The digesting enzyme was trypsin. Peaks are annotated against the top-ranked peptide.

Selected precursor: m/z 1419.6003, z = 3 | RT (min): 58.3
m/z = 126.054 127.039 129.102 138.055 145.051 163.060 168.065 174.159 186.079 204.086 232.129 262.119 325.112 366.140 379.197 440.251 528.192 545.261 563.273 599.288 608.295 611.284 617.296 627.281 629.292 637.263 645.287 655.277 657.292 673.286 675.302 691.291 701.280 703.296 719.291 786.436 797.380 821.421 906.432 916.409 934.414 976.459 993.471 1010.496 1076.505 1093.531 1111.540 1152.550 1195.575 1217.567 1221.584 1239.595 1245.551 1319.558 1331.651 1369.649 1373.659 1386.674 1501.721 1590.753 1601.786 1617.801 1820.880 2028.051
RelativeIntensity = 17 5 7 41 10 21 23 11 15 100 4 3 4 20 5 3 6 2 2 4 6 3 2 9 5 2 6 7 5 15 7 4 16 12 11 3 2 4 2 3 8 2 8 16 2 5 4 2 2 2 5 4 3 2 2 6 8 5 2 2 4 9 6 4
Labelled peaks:
y2 +NV 232.129
y3 +F 379.197
y5 +TQ 608.295
y7 +NV 821.421
b5 563.273
b7 +SF 797.380
b9 +NV 1010.496
b10 +T 1111.540
b11 +Q 1239.595
b12 +F 1386.674
y10-NH3 1152.550
b5-H2O 545.261
b9-NH3 993.471
b10-H2O 1093.531
b11-H2O 1221.584
b12-NH3 1369.649
HexNAc fragment 138.055
HexNAc-2H2O 168.065
HexNAc-H2O 186.079
HexNAc 204.086
HexHexNAc 366.140
Hex2HexNAc 528.192
Y0 1617.801
Y1 1820.880
FN internal 262.119
Top hit: AYTINSFNVTQFNV carrying about 2637 Da of N-glycan of unsettled composition, taking the precursor as the M+2 isotope peak
How sure: fairly confident